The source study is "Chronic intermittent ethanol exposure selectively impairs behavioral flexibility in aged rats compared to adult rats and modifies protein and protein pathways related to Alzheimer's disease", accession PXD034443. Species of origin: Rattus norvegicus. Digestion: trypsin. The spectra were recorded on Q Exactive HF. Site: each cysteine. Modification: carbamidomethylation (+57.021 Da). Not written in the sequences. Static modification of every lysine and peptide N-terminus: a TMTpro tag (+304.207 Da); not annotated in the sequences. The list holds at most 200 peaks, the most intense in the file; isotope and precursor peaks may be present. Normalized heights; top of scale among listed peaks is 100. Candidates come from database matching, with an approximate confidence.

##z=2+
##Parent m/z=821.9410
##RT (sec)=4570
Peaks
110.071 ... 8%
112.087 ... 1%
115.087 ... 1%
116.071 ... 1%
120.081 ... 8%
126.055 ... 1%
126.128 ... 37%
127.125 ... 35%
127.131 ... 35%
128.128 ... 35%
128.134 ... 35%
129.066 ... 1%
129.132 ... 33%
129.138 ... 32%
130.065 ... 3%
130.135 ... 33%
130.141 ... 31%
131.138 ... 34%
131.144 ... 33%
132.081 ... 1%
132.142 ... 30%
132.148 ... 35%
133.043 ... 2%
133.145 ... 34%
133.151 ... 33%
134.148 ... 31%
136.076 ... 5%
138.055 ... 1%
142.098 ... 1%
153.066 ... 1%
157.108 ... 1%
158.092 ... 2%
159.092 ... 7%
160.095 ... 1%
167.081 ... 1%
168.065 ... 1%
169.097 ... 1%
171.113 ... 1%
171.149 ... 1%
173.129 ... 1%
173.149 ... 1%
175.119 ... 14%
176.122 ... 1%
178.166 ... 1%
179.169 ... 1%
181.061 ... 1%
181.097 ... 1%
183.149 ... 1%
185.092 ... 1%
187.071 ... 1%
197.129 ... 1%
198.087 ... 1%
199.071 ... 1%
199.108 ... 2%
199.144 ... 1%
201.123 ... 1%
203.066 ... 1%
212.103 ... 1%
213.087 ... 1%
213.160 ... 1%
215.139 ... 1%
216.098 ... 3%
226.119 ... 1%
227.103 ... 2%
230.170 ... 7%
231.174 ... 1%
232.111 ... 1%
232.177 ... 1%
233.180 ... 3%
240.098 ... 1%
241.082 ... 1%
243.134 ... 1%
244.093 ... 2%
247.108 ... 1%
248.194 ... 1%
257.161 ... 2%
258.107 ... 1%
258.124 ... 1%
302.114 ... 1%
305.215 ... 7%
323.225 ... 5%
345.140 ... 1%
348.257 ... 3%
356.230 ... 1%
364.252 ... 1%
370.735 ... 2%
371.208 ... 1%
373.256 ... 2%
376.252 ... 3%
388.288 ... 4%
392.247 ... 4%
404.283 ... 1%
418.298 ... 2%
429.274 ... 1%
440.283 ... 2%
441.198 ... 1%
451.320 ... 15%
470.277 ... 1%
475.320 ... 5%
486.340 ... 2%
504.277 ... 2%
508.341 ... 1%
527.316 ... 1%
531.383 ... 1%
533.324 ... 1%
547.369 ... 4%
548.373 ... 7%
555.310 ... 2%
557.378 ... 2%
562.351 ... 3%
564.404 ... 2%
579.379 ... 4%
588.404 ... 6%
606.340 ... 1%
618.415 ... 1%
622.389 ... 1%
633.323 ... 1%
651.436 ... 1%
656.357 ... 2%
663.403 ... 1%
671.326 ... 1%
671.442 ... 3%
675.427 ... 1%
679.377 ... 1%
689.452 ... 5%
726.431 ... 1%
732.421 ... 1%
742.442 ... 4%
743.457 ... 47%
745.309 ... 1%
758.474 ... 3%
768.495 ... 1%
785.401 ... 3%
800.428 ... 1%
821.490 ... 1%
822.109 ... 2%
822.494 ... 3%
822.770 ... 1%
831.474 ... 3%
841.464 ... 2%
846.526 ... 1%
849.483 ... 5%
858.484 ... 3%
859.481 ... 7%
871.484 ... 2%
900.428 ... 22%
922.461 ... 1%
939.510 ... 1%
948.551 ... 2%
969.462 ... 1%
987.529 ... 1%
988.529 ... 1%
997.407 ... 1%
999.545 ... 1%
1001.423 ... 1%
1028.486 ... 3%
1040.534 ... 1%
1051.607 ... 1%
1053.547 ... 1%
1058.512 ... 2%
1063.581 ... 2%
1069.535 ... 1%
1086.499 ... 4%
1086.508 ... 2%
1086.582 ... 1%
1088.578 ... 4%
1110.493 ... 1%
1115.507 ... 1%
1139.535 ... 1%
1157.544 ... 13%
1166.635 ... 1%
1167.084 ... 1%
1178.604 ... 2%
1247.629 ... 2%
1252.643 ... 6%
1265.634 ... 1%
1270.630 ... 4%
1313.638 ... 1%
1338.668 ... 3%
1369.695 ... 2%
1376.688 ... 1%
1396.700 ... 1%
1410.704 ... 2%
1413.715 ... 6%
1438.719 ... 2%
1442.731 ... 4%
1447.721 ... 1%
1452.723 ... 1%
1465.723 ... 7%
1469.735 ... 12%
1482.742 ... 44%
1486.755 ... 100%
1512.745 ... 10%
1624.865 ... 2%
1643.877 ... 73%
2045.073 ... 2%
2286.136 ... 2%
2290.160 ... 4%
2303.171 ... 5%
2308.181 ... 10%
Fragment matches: Imm-R-NH3 (112.087), reporter (126.128), reporter (127.125), reporter (127.131), reporter (128.128), reporter (128.134), reporter (129.132), reporter (129.138), reporter (130.135), reporter (130.141), reporter (131.138), reporter (131.144), reporter (132.142), reporter (132.148), reporter (133.145), reporter (133.151), reporter (134.148), Imm-Y (136.076), y1-H2O (157.108), y1-NH3 (158.092), Imm-W (159.092), Imm-W isotope (160.095), y1 (175.119), y1 isotope (176.122), y2-NH3 (257.161), tag ion (305.215), y3-NH3 (356.230), a1 (364.252), internal WAI (371.208), y3 (373.256), b1 (392.247), internal WAIV (470.277), y4 (486.340), a2 (527.316), b2 (555.310), y5 (557.378), b3 (656.357), y6-NH3 (726.431), y6 (743.457), b4 (785.401), y7-NH3 (841.464), y7 (858.484), b5 (900.428), y8 (987.529), y8 isotope (988.529), a6 (1058.512), b6 (1086.508), y9 (1088.578), b7-H2O (1139.535), b7 (1157.544), b8 (1270.630), b9 (1369.695)
Leading candidate: SYTEDWAIVVR
Posterior probability: 0.99
Mods: only the fixed ones; Molecular formula: C69[13C]7H116N16[15N]2O22; Calculated mass: 1641.8687 Da; Error: -0.8 ppm; Matched intensity: 57%; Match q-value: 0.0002